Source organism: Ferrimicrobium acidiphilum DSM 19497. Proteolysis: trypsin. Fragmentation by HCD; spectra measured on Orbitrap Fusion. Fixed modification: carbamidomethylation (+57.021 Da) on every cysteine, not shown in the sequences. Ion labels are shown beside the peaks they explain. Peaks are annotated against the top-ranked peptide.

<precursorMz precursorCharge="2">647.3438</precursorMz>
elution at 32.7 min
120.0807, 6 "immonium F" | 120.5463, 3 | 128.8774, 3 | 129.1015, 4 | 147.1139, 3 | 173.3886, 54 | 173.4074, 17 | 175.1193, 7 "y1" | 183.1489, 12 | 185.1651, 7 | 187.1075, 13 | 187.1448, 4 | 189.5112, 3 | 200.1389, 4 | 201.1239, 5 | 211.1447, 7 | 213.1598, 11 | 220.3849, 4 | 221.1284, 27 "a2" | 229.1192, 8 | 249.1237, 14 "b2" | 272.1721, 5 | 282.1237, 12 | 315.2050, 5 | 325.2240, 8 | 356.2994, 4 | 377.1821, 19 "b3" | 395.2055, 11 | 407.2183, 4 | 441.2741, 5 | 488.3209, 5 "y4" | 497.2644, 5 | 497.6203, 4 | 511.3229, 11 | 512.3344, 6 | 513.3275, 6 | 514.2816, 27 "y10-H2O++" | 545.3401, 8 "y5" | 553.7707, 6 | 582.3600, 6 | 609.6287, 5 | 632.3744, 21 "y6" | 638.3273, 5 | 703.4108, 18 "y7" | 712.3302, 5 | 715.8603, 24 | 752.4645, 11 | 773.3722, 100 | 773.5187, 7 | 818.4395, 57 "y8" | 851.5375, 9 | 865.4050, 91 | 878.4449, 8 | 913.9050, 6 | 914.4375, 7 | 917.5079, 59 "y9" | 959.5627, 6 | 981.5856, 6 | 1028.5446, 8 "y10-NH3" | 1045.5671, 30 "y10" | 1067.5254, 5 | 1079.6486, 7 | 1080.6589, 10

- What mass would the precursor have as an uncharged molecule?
  In daltons, 1292.673, from (m/z − 1.00728) × 2.

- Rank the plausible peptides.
  TFQVDASGLSLR 0.99

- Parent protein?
  Inner membrane protein YccS (yccS1, A0A0D8FUV6), residues 12 to 23.

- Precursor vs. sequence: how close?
  That is an error of +0.4 ppm, since the calculated m/z is 647.3435.